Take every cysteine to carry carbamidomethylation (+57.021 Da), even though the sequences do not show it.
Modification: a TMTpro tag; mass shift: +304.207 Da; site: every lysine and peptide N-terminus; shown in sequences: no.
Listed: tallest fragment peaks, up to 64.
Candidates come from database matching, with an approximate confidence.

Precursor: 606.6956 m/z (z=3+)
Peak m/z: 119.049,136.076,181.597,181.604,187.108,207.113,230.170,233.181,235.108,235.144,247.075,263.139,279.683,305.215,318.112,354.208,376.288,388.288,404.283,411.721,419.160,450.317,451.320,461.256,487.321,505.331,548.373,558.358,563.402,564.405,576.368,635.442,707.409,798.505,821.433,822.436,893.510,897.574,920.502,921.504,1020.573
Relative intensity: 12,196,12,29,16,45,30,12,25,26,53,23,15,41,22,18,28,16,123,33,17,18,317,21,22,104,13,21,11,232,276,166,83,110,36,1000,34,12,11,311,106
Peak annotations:
  136.076 Imm-Y
  207.113 int(YA-CO)
  235.108 int(YA)
  235.144 int(VY-CO)
  247.075 int(MD)
  263.139 int(VY)
  305.215 whole tag
  318.112 int(AMD)
  376.288 a1
  404.283 b1
  419.160 int(TAMD)
  451.320 y1
  487.321 b2-H2O
  505.331 b2
  548.373 a3
  558.358 b3-H2O
  564.405 y2
  576.368 b3
  635.442 y3
  707.409 b4
  798.505 y4
  822.436 b5
  893.510 a6
  897.574 y5
  921.504 b6
  1020.573 b7
Call: VTAMDVVYALK (high)
Formula: C71[13C]14H142N14[15N]4O22S; Theoretical neutral mass: 1817.0618 Da; Mass error: +1.7 ppm; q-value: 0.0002; Measured neutral mass: 1817.065 Da; Order not fixed by the main ion series: none

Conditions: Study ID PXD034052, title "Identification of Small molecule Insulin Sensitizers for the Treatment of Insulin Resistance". Organism of origin: Mus musculus. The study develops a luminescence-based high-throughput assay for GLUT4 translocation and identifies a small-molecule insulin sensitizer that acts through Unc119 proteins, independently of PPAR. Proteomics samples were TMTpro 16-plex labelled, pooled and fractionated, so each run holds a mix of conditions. Conditions of this sample: multiplex: pooled TMTpro-16plex channels of mixed experimental conditions. The digest was prepared with trypsin. Acquisition details: instrument Orbitrap Eclipse, fragmentation HCD.